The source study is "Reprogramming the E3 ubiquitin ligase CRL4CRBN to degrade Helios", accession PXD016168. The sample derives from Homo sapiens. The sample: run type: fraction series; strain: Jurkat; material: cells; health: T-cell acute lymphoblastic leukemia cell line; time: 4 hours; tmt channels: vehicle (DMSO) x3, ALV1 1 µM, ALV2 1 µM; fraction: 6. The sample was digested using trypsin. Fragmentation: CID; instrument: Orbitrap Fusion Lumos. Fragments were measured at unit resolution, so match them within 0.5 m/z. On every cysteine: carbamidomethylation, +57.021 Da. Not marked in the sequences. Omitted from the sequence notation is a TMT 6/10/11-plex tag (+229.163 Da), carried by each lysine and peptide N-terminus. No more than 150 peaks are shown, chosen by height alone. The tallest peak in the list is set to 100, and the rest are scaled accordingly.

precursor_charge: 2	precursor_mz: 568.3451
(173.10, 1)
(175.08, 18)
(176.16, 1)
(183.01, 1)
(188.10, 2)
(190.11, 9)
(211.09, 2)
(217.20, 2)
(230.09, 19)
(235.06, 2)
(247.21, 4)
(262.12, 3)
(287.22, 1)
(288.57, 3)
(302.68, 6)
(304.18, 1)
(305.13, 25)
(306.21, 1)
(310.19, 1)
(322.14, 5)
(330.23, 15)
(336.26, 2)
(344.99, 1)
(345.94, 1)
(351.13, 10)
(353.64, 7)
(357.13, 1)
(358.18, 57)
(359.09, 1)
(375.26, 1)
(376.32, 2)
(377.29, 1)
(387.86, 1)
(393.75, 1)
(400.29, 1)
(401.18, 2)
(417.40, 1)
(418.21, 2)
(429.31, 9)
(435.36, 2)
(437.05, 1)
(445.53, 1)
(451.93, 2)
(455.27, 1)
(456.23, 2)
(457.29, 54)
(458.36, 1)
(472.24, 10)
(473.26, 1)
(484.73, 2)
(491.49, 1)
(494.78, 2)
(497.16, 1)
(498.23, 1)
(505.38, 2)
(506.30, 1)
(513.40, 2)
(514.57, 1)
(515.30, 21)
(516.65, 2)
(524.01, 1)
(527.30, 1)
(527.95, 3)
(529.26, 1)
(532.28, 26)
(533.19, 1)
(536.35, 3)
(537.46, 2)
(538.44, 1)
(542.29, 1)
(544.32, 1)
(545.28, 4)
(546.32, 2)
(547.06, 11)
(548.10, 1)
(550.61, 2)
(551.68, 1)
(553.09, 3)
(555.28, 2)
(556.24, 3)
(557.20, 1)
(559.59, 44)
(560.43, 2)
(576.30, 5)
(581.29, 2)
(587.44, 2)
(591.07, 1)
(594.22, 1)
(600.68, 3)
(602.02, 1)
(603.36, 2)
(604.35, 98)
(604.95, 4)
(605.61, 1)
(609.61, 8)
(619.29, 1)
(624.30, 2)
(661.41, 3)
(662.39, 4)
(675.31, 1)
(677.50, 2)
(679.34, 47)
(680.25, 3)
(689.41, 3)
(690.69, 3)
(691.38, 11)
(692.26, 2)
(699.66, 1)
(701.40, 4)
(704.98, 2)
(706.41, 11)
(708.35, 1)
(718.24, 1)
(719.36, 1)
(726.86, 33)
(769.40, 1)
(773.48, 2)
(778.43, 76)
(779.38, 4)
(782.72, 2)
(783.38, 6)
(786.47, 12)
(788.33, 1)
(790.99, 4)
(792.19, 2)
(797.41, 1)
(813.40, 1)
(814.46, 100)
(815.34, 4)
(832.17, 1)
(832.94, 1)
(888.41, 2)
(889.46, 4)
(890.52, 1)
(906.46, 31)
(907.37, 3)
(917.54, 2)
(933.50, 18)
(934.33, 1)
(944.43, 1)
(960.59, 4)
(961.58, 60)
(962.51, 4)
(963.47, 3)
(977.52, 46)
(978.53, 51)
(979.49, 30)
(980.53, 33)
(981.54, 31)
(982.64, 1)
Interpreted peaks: y_1 175.08; y_2 322.14; y_4 532.28; y_5 679.34; y_6 778.43; b_1 358.18; b_2 457.29; b_3 604.35; b_4 701.40; b_5 814.46; b_6 961.58; y_2-NH3 305.13; y_3-NH3 418.21; y_4-NH3 515.30; y_5-NH3 662.39; a_1 330.23; a_2 429.31; a_3 576.30; a_5 786.47; a_6 933.50; precursor-H2O^2+ 559.59; b_1 iso1 359.09; b_2 iso1 458.36; y_4 iso1 533.19; y_5 iso1 680.25; y_6 iso1 779.38; b_5 iso1 815.34; b_6 iso1 962.51
Ranked matches:
1. QVFPLFR, probability 0.99
Chemical formula: C53[13C]4H87N12[15N]O11
Intensity explained: 57%
Measured neutral mass: 1134.676 Da
Stretches of unproven order: none